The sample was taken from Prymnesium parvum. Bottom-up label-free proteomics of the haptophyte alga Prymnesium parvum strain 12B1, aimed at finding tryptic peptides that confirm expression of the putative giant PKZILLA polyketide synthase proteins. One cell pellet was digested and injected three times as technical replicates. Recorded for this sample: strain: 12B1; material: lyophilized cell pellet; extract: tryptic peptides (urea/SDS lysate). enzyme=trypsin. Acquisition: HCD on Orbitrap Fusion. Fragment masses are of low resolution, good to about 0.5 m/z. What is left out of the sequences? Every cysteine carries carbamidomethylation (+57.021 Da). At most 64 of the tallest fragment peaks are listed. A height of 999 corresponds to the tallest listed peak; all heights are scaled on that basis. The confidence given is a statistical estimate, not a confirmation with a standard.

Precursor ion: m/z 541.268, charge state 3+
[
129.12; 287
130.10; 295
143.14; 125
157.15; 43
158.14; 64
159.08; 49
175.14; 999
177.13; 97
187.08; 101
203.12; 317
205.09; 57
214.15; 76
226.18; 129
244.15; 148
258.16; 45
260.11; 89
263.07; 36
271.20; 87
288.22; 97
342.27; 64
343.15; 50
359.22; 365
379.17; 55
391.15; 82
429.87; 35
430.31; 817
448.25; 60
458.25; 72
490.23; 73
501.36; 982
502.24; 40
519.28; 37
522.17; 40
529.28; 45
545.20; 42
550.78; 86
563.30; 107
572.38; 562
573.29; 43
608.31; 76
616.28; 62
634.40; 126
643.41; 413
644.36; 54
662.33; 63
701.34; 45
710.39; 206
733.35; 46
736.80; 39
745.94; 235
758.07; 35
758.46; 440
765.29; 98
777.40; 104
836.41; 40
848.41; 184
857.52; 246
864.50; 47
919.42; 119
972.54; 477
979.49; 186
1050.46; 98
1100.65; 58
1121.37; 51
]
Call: MAGFDKDVDAAAAALR
Confidence in the match: near certain, 99%
Mods: none
Elemental formula: C69H112N20O23S
Calculated monoisotopic mass: 1620.7930 Da
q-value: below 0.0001
Protein: Plasma membrane ATPase (AB1Y20_014485, A0AB34IDV0)
Position in protein: 375-390
Order not fixed by the main ion series: none
Marked peaks: 175.14 -> y1 | 288.22 -> y2 | 359.22 -> y3 | 430.31 -> y4 | 501.36 -> y5 | 572.38 -> y6 | 643.41 -> y7 | 758.46 -> y8 | 857.52 -> y9 | 972.54 -> y10 | 1100.65 -> y11 | 550.78 -> y11(2+) | 608.31 -> y12(2+) | 710.39 -> y14(2+) | 745.94 -> y15(2+) | 203.12 -> b2 | 260.11 -> b3 | 522.17 -> b5 | 765.29 -> b7 | 864.50 -> b8 | 979.49 -> b9 | 490.23 -> b9(2+) | 1050.46 -> b10 | 157.15 -> y1-H2O | 158.14 -> y1-NH3 | 271.20 -> y2-NH3 | 342.27 -> y3-NH3 | 379.17 -> a4 | 502.24 -> y5 M+1 | 573.29 -> y6 M+1 | 644.36 -> y7 M+1